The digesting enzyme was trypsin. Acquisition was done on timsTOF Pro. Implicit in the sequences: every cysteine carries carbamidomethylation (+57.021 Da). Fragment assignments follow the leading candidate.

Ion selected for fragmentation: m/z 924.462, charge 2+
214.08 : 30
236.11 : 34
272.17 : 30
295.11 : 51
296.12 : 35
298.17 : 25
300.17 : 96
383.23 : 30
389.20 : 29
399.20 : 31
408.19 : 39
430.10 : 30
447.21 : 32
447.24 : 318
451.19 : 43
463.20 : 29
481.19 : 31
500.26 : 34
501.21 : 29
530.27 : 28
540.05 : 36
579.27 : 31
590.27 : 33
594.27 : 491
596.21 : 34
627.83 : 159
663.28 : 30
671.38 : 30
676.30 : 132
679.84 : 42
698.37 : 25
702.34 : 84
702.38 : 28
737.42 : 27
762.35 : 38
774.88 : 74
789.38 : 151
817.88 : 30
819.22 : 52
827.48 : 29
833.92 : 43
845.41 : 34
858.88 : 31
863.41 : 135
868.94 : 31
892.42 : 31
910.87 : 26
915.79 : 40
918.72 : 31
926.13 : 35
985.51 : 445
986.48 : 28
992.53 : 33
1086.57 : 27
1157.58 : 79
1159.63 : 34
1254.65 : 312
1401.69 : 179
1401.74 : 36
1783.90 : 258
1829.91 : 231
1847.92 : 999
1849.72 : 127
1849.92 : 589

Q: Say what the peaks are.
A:
- 676.30: y7
- 789.38: y8 +L
- 985.51: y10 +PV
- 1086.57: y11 +T
- 1157.58: y12 +A
- 1254.65: y13 +P
- 627.83: y13 2+
- 1401.69: y14 +M[+15.9949]
- 774.88: y15 2+ +F
- 300.17: b2 +LW
- 447.24: b3 +F
- 594.27: b4 +M[+15.9949]
- 762.35: b6 +PA
- 863.41: b7 +T
- 530.27: b4-CH4SO
- 698.37: b6-CH4SO
- 845.41: b7-H2O
- 272.17: a2
- 1847.92: prec
- 298.17: TPV internal
- 463.20: FM[+15.9949]PA internal
- 481.19: WFM[+15.9949] internal

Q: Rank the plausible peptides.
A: LWFM[+15.9949]PATPVLSNGGADR 99%

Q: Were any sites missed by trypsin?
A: The peptide contains none.

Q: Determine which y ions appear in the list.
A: y7, y8, y10, y11, y12, y13, y14 and y15.

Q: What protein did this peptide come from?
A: Ribonucleoside-diphosphate reductase (CCNA_03607, A0A0H3CC10), residues 93 to 109.